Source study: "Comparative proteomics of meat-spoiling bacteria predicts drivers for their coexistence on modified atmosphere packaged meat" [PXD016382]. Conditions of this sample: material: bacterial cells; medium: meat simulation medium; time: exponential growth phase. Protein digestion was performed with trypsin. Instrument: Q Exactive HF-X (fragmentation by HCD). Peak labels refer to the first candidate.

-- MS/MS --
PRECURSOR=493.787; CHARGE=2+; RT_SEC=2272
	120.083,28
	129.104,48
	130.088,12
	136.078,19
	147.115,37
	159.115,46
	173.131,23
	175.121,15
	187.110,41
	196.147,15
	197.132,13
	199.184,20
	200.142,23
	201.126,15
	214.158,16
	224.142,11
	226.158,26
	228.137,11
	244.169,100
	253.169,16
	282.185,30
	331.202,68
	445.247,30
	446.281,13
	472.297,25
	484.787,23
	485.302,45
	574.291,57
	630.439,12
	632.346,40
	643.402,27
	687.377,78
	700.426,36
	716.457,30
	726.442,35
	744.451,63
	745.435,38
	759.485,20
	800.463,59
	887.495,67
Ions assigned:
ion	m/z
y1	147.12
y3	331.20
y4	445.25
y5	574.29
y6	687.38
y7	800.46
y8	887.50
b2	187.11
y1-H2O	129.10
y1-NH3	130.09
b3-H2O	282.19
a2	159.12
Proposed peptides:
- VSLLENPSK	very strong, 98%
Modifications: none
Elemental formula: C43H75N11O15
Theoretical neutral mass: 985.5444 Da
Bond coverage: 7 of 8
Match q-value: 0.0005
Precursor neutral mass: 985.559 Da
Residues the ladder does not order: P7-S8